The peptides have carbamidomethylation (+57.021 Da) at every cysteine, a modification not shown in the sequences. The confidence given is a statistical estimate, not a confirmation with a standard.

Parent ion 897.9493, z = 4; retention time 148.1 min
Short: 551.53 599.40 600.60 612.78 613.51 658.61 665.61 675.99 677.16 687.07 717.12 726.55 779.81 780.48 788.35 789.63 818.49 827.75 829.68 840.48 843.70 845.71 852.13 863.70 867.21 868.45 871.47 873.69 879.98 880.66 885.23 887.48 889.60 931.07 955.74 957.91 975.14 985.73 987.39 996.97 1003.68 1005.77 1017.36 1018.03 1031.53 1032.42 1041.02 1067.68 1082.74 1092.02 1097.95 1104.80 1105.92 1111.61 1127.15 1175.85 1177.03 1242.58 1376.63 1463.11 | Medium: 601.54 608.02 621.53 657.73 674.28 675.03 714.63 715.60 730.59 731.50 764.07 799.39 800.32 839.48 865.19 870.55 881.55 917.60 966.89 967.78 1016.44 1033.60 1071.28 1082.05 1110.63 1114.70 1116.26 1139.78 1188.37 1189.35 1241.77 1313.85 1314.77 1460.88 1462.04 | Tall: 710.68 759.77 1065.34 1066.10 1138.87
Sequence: VREILDLPDYVFPVFGMAVGEPADDEN[+0.9840]GAAKPR
Est. probability: 0.85
Calculated mass: 3587.7606 Da
Error: +2.1 ppm
Matched intensity: 45%
Bond coverage: 10 of 32
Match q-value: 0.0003
Source protein: NADPH-dependent oxidoreductase (nfrA, Q99WJ6)
Residues: 145-177
Species: Staphylococcus aureus
Residues whose order the peaks leave open: V1-D6, P8-Y10, P13-M17, G20-E21, P22-N27, G28-R33
Ion assignments:
y6	599.40
y12++	621.53
b11++	657.73
y21+++	710.68
y7 or y14++	714.63
b6	726.55
y22+++	759.77
y15++	764.07
y16++	799.39
b7	839.48
b7 M+1	840.48
b9-H2O	1033.60
y21++	1065.34
b19++	1082.05
y22++	1138.87
y23++	1188.37
b11	1313.85
b12	1460.88
b12 M+1	1462.04

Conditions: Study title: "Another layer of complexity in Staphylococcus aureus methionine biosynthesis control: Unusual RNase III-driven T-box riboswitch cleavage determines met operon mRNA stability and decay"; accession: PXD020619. Taxonomy: Staphylococcus aureus subsp. aureus str. Newman. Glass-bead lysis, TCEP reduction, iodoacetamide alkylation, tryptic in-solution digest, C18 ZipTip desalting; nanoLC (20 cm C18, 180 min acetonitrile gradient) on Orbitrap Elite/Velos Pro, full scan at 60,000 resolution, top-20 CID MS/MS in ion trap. The sample: strain: Newman; material: cells; medium: chemically defined medium without methionine; treatment: methionine addition after methionine deprivation; dose: 10 mM methionine; time: 240 min after methionine addition; method: Orbitrap Elite, label-free. enzyme=trypsin. These are CID spectra. MS2 resolution: low (0.5 m/z tolerance).